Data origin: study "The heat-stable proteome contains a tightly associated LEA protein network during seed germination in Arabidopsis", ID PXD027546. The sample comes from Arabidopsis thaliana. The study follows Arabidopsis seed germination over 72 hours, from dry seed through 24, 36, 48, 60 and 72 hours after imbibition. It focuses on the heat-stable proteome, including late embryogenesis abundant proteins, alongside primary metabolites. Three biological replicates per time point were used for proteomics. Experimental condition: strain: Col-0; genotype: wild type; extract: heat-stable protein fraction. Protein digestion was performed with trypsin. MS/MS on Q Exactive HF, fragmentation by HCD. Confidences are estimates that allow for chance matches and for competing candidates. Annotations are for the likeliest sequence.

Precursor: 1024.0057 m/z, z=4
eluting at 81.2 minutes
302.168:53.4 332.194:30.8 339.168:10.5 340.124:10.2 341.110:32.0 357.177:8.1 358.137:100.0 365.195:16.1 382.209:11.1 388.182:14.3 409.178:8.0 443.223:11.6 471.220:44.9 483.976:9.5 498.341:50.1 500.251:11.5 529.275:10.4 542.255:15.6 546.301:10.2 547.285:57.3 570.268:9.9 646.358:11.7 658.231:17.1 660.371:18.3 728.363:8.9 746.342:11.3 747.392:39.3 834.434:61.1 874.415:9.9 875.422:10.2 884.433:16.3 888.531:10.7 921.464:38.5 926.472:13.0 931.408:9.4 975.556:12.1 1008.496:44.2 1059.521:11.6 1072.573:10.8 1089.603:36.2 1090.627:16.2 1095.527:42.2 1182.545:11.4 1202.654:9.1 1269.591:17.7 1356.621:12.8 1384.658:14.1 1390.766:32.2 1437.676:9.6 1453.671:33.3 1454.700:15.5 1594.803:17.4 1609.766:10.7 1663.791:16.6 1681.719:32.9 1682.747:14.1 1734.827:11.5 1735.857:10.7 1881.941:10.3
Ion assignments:
- b3, 358.137
- y8, 834.434
- y5, 547.285
- b4, 471.220
- y10, 1008.496
- y11, 1095.527
- y7, 747.392
- y9, 921.464
- y15, 1453.671
- b3-NH3, 341.110
- y3, 332.194
- y6, 660.371
- y13, 1269.591
- y17, 1663.791
- y7-H2O++, 365.195
- b5, 542.255
- SSNV internal, 388.182
- y14, 1356.621
- y4-NH3, 443.223
- y21++, 1059.521
- y18, 1734.827
- y12, 1182.545
- b7, 746.342
- y5-H2O, 529.275
- y19, 1881.941
- b3-H2O, 340.124
- b8 isotope, 875.422
- b8, 874.415
- b9, 931.408
Suggested sequence: DNQIAGFQGISSNVLNSIDVHFAPLPSSSSSSSSLSQANK at M+2
ID confidence: high
Theoretical neutral mass: 4089.9879 Da
Explained intensity: 60%
Bonds covered: 22 of 39
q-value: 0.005
Observed mass: 4091.994 Da (M+2 peak)